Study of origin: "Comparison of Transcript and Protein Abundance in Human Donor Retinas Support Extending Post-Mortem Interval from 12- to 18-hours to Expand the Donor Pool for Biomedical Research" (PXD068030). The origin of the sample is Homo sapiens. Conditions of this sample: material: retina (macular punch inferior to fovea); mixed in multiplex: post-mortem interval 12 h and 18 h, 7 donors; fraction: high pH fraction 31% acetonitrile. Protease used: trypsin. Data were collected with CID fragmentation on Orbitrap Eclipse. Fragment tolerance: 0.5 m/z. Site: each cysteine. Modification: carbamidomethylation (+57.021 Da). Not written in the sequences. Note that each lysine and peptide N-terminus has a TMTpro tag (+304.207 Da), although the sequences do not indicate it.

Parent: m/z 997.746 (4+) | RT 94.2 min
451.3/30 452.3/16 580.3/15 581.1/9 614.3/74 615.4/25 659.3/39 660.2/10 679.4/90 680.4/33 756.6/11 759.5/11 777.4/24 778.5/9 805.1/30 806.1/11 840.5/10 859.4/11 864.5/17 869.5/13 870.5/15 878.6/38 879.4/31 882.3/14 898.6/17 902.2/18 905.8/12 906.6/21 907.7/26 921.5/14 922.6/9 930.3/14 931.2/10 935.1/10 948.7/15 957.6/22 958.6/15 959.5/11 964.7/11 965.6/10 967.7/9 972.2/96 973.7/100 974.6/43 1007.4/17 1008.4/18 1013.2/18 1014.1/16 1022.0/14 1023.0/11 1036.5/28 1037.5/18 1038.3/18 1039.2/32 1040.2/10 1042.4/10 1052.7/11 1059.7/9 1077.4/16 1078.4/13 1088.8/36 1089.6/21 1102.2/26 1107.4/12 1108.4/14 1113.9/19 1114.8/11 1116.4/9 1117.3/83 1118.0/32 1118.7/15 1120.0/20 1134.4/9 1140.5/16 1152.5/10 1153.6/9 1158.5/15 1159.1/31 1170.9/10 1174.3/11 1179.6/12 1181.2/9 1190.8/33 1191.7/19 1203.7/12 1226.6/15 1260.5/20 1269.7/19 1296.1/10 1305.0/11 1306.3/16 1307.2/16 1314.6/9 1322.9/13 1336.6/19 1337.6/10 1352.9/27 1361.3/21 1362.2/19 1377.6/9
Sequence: FQVPSGSPCICAFGTEPNAVIAICADGSYYK (near certain, 99%)
Modified residues: only the fixed ones
Theoretical neutral mass: 3986.9502 Da
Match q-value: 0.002
From protein: WD repeat domain phosphoinositide-interacting protein 3 (WDR45B, Q5MNZ6)
Protein positions: 289-319
Protein's organism: Homo sapiens
Precursor neutral mass: 3986.955 Da
Order not shown by the fragments: F1-Q2, P4-S7, P8-I10, C11-A12, P17-I23, C24-A25
Ion assignments:
y15^2+	973.7
b3	679.4
y18^2+	1117.3
y2	614.3
y17^2+	1088.8
b3 isotope	680.4
y19^2+	1190.8
y1	451.3
y6	1036.5
y2 isotope	615.4
y3	777.4
b15^2+	957.6
b23^2+	1361.3
y16^2+	1038.3
y6 isotope	1037.5
y4	864.5
b7	1007.4
y21^2+	1306.3
b2	580.3
b16^2+	1022.0
y5	921.5
y5 isotope	922.6
y3 isotope	778.5